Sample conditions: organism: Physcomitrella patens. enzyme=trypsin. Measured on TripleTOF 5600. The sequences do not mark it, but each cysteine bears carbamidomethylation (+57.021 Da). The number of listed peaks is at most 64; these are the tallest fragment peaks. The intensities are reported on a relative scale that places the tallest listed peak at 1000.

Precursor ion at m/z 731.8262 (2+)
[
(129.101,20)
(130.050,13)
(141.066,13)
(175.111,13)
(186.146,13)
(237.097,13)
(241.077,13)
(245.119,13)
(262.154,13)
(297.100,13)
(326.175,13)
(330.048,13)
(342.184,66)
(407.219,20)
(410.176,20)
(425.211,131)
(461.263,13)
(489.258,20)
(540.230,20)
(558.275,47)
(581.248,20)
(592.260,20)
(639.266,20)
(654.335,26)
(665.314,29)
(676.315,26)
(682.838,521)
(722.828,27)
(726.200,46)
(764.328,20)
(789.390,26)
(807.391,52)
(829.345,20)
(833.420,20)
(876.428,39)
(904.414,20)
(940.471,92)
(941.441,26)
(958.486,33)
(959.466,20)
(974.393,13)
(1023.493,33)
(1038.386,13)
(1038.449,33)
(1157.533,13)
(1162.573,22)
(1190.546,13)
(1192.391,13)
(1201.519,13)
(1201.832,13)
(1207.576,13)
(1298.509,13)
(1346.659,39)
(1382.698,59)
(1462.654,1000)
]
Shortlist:
* ANRFS[Phospho]GPLDYSR (0.99)
Chemical formula: C60H92N19O22P; Monoisotopic mass: 1461.6402 Da; Mass error: -1.6 ppm; Cleavages seen: 5 of 11; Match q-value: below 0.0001; Precursor neutral mass: 1461.638 Da; Order taken from the database: A1-R3, G6-D9, S11-R12
What each peak is: y2 = 262.154, b3 = 342.184, y3 = 425.211, a4 = 461.263, b4 = 489.258, b5-98 = 558.275, b10-18^2 = 592.260, precursor-98^2 = 682.838, precursor-18^2 = 722.828, y7-18 = 789.390, y7 = 807.391, y8-98 = 876.428, b9-98 = 940.471, y8 = 974.393, y9-98 = 1023.493, b9 = 1038.449, b11-98 = 1190.546, b10 = 1201.519, precursor = 1462.654